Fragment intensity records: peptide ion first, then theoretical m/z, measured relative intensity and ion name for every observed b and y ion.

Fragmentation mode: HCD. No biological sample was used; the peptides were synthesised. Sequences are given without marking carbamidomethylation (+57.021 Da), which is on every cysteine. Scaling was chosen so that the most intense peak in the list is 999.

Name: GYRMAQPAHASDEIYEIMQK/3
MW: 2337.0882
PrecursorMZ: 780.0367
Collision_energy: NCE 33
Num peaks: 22
136.075 533 immonium Y
147.113 391 y(1)
275.171 240 y(2)
402.695 112 b(7)^2+
406.205 433 y(6)^2+
406.212 433 y(3)
438.213 104 b(8)^2+
506.743 413 b(9)^2+
542.261 347 b(10)^2+
579.271 111 b(5)
643.291 410 b(12)^2+
648.339 120 y(5)
707.329 799 b(6)
707.812 999 b(13)^2+
764.354 896 b(14)^2+
811.402 126 y(6)
845.886 378 b(15)^2+
875.419 947 b(8)
910.407 997 b(16)^2+
966.949 122 b(17)^2+
1012.478 110 b(9)
1255.588 110 y(10)

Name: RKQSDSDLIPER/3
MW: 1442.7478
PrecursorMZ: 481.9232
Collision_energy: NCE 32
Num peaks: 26
175.119 157 y(1)
201.111 103 y(3)^2+
207.135 2 b(3)^2+
250.651 7 b(4)^2+
257.653 12 y(4)^2+
285.203 13 b(2)
304.162 32 y(2)
308.164 45 b(5)^2+
351.680 22 b(6)^2+
401.214 999 y(3)
409.194 289 b(7)^2+
413.262 19 b(3)
465.736 163 b(8)^2+
500.294 24 b(4)
514.298 199 y(4)
522.278 13 b(9)^2+
615.321 59 b(5)
627.382 107 y(5)
702.353 18 b(6)
742.409 50 y(6)
817.380 199 b(7)
829.441 41 y(7)
930.464 178 b(8)
944.468 4 y(8)
1031.500 3 y(9)
1043.548 18 b(9)

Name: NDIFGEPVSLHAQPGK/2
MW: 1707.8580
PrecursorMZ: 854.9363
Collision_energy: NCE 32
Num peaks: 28
147.113 51 y(1)
204.134 80 y(2)
230.077 999 b(2)
301.187 607 y(3)
343.161 921 b(3)
419.233 28 y(8)^2+
429.246 54 y(4)
490.230 42 b(4)
500.283 109 y(5)
517.293 154 y(10)^2+
547.251 60 b(5)
610.325 29 y(12)^2+
637.342 240 y(6)
676.294 58 b(6)
683.859 74 y(13)^2+
740.401 8 y(14)^2+
750.426 77 y(7)
837.458 189 y(8)
936.526 48 y(9)
1033.579 957 y(10)
1072.531 8 b(10)
1162.621 74 y(11)
1209.590 36 b(11)
1219.643 432 y(12)
1280.627 48 b(12)
1366.711 415 y(13)
1408.686 84 b(13)
1479.795 19 y(14)

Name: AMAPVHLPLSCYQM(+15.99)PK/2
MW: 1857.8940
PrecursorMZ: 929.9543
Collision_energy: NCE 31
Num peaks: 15
147.113 133 y(1)
203.085 200 b(2)
244.166 433 y(2)
274.122 134 b(3)
371.175 48 b(4)
391.201 77 y(3)
470.243 60 b(5)
607.302 535 b(6)
695.336 111 y(11)^2+
720.386 716 b(7)
793.397 194 y(13)^2+
828.915 62 y(14)^2+
929.386 59 y(7)
1139.522 999 y(9)
1252.606 175 y(10)

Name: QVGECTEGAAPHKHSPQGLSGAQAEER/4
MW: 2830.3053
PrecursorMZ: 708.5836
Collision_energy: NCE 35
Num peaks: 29
175.119 165 y(1)
228.134 266 b(2)
285.156 321 b(3)
304.162 309 y(2)
414.198 63 b(4)
433.204 141 y(3)
504.241 448 y(4)
610.306 154 y(17)^3+
621.807 333 y(12)^2+
632.300 414 y(5)
676.672 114 y(20)^3+
691.325 66 b(20)^3+
703.337 234 y(6)
719.686 128 y(21)^3+
733.853 133 y(14)^2+
753.368 131 y(22)^3+
760.358 501 y(7)
797.900 93 y(15)^2+
806.712 275 y(23)^3+
847.390 999 y(8)
868.733 223 y(25)^3+
914.956 568 y(17)^2+
950.475 126 y(18)^2+
960.474 125 y(9)
1014.504 244 y(20)^2+
1017.496 357 y(10)
1079.025 129 y(21)^2+
1242.607 201 y(12)
1329.639 108 y(13)

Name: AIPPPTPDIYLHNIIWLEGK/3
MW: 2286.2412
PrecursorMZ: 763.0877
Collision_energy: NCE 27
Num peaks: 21
147.113 86 y(1)
185.128 188 b(2)
204.134 324 y(2)
282.181 45 b(3)
333.177 109 y(3)
446.261 90 y(4)
555.309 219 y(9)^2+
611.851 44 y(10)^2+
632.340 210 y(5)
693.382 32 y(11)^2+
745.424 256 y(6)
749.924 286 y(12)^2+
855.964 396 y(14)^2+
858.508 136 y(7)
902.498 82 b(9)
906.488 34 y(15)^2+
955.015 991 y(16)^2+
972.551 286 y(8)
1003.541 999 y(17)^2+
1052.067 742 y(18)^2+
1109.610 152 y(9)

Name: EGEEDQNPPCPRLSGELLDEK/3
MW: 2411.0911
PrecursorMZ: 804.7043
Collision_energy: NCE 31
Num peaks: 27
147.113 53 y(1)
187.071 53 b(2)
276.155 147 y(2)
316.114 45 b(3)
391.182 64 y(3)
445.157 18 b(4)
504.266 28 y(4)
560.183 17 b(5)
617.350 23 y(5)
628.846 71 y(11)^2+
688.242 15 b(6)
708.861 41 y(12)^2+
746.393 5 y(6)
757.388 167 y(13)^2+
802.285 22 b(7)
803.415 7 y(7)
805.914 999 y(14)^2+
862.935 135 y(15)^2+
890.447 7 y(8)
926.965 34 y(16)^2+
984.478 66 y(17)^2+
1049.000 38 y(18)^2+
1113.521 7 y(19)^2+
1256.684 12 y(11)
1416.715 6 y(12)
1513.768 17 y(13)
1610.821 8 y(14)

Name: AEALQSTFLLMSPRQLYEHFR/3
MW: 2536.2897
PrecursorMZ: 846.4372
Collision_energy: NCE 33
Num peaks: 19
175.119 211 y(1)
201.087 752 b(2)
272.124 705 b(3)
322.187 45 y(2)
385.208 61 b(4)
459.246 173 y(3)
623.328 108 y(9)^2+
666.844 145 y(10)^2+
732.364 168 y(11)^2+
788.906 201 y(12)^2+
845.448 192 y(13)^2+
918.983 266 y(14)^2+
961.499 77 b(9)
969.506 325 y(15)^2+
992.495 45 y(7)
1013.022 999 y(16)^2+
1077.052 720 y(17)^2+
1133.594 167 y(18)^2+
1169.112 167 y(19)^2+